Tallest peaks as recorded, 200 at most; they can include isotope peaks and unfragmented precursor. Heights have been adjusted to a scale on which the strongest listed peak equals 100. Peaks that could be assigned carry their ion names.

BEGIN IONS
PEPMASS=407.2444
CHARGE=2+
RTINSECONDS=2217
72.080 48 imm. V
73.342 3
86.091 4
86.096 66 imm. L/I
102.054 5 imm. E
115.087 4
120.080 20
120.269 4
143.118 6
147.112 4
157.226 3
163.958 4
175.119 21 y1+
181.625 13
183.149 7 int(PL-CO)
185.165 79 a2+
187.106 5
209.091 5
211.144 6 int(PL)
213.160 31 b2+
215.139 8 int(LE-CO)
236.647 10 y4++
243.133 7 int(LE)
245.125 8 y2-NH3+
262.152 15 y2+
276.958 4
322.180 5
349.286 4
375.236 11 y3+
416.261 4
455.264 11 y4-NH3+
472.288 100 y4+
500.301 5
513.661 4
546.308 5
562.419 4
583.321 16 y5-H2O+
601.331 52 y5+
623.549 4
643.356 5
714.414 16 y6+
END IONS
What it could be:
#1 VLEPLSR | 0.99
Molecular formula: C36H64N10O11
Theoretical neutral mass: 812.4756 Da
Precursor mass error: -1.7 ppm
Share of listed intensity explained: 81%
Bond coverage: 6 of 6
Neutral mass: 812.474 Da

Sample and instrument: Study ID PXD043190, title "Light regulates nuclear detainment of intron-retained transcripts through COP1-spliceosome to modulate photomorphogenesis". Organism(s): Arabidopsis thaliana. Sample details: genotype: DCS1 overexpression (YFP tag); treatment: immunoprecipitation bait DCS1 (YFP tag). The proteins had been digested by trypsin. The instrument was Orbitrap Fusion, and the fragmentation method was HCD.